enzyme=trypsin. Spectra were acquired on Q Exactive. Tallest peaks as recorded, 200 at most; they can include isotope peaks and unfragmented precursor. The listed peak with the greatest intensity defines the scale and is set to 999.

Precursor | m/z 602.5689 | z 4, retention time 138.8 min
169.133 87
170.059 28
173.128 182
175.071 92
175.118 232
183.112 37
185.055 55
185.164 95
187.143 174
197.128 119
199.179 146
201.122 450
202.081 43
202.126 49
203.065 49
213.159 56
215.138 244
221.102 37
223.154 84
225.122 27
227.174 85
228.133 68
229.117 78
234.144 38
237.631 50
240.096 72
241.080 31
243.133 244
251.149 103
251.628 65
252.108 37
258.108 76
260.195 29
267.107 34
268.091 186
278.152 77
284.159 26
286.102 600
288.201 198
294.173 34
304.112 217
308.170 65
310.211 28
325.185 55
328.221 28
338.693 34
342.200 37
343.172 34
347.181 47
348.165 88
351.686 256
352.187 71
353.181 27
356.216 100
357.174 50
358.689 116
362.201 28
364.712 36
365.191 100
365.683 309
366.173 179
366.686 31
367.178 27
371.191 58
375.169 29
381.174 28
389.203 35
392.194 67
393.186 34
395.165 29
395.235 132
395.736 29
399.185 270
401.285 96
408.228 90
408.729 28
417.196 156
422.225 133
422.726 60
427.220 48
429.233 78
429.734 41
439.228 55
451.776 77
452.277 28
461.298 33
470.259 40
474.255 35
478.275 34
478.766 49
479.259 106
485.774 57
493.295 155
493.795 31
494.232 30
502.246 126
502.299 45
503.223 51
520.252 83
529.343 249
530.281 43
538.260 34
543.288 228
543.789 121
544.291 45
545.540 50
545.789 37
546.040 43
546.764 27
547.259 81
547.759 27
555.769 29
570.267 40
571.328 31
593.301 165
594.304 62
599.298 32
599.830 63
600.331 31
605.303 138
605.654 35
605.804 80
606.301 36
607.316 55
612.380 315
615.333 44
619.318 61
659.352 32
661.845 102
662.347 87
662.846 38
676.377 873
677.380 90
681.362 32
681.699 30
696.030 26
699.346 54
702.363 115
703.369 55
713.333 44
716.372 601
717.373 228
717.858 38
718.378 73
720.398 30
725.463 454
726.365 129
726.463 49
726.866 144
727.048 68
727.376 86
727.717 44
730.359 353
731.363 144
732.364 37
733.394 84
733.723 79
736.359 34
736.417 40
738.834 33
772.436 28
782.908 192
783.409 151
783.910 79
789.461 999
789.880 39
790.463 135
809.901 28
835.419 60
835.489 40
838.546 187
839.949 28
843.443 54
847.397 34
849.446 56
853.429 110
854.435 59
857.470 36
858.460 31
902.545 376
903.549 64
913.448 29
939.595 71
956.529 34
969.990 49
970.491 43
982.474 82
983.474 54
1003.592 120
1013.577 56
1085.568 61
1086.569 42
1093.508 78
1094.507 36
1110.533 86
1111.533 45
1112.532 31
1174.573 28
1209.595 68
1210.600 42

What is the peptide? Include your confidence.
DIHINHLLEIVQEHPVQNMK, almost certain

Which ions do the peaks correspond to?
ion	m/z
y2	278.152
y3	392.194
y4	520.252
y5	619.318
y6	716.372
y6^2	358.689
y7	853.429
y7^2	427.220
y8	982.474
y9	1110.533
y9^2	555.769
y10	1209.595
y10^2	605.303
y11^2	661.845
y12^2	726.365
y13^2	782.908
y15^3	605.654
y17^3	681.362
y18^3	727.048
y18^4	545.540
b2	229.117
b3	366.173
b4	479.259
b5	593.301
b6	730.359
b6^2	365.683
b7	843.443
b7^2	422.225
b8	956.529
b8^2	478.766
b9	1085.568
b9^2	543.288
b10^2	599.830
y3-17	375.169
y4-17	503.223
y6-17	699.346
y9-17	1093.508
y9-18^2	546.764
y9-17^2	547.259
y12-17^2	717.858
b3-18	348.165
b6-17	713.333
b6-17^2	357.174
b8-17^2	470.259
a2	201.122
a6	702.363
int(PVQ)	325.185
int(EIV)	342.200
int(LLE)	356.216
int(HIN)	365.191
int(QEH)	395.165
int(PVQN)	439.228
int(IHIN)	478.275
int(VQEH)	494.232
int(HINH)	502.246
int(PVQNM)	570.267
a2+i	202.126
b3+i	367.178
b7^2+i	422.726
b9^2+i	543.789
b9^2+2i	544.291
y18^4+i	545.789
y18^4+2i	546.040
y9-17^2+i	547.759
b5+i	594.304
b10^2+i	600.331
y10^2+i	605.804
y10^2+2i	606.301
y11^2+i	662.347
y11^2+2i	662.846
y17^3+i	681.699
a6+i	703.369
y6+i	717.373
y6+2i	718.378
y12^2+i	726.866
y18^3+i	727.376
y18^3+2i	727.717
b6+i	731.363
b6+2i	732.364
y13^2+i	783.409
y13^2+2i	783.910
y7+i	854.435
y8+i	983.474
b9+i	1086.569
y9-17+i	1094.507
y9+i	1111.533
y9+2i	1112.532
y10+i	1210.600